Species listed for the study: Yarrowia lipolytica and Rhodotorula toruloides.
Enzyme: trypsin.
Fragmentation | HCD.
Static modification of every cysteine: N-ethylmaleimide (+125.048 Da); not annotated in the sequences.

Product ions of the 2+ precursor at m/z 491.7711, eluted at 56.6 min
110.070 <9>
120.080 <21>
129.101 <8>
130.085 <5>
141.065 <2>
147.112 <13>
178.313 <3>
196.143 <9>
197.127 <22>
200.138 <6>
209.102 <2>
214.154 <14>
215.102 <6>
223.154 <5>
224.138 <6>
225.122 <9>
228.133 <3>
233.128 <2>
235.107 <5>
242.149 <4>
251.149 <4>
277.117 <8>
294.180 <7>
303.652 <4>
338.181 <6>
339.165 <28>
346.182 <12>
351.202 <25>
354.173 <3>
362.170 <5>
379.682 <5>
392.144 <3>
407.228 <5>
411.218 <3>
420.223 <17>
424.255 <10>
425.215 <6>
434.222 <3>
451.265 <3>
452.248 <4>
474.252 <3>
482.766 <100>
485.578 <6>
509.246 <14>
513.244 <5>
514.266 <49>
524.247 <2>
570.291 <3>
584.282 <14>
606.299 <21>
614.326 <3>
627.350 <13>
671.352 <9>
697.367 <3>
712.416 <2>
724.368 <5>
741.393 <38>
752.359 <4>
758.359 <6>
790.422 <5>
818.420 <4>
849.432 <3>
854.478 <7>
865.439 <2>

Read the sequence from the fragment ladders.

The precursor at m/z 491.7711 with charge 2+ has a neutral mass of 981.528 Da.

y series, reading in from the C-terminus, initial value water plus a proton (19.018):
y1 147.112: +128.094 = K
y2 294.180: +147.068 = F
y3 351.202: +57.022 = G
y4 514.266: +163.064 = Y
y5 627.350: +113.084 = L/I
y6 741.393: +114.043 = N
y7 854.478: +113.085 = L/I
Going from the last y ion to the whole peptide (MH+): 128.06 = Q

Result: QLNIYGFK, 981.528 Da (calculated). Caveat: nothing in these steps tells L from I.

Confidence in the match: high, 99%
Ions assigned: 147.112 y1, 294.180 y2, 351.202 y3, 514.266 y4, 627.350 y5, 741.393 y6, 854.478 y7, 242.149 b2, 129.101 y1-H2O, 130.085 y1-NH3, 724.368 y6-NH3, 224.138 b2-H2O, 225.122 b2-NH3, 338.181 b3-H2O, 339.165 b3-NH3, 451.265 b4-H2O, 452.248 b4-NH3, 614.326 b5-H2O, 671.352 b6-H2O, 818.420 b7-H2O, 214.154 a2, 482.766 precursor-H2O++, 200.138 internal LN-CO, 228.133 internal LN, 120.080 F immonium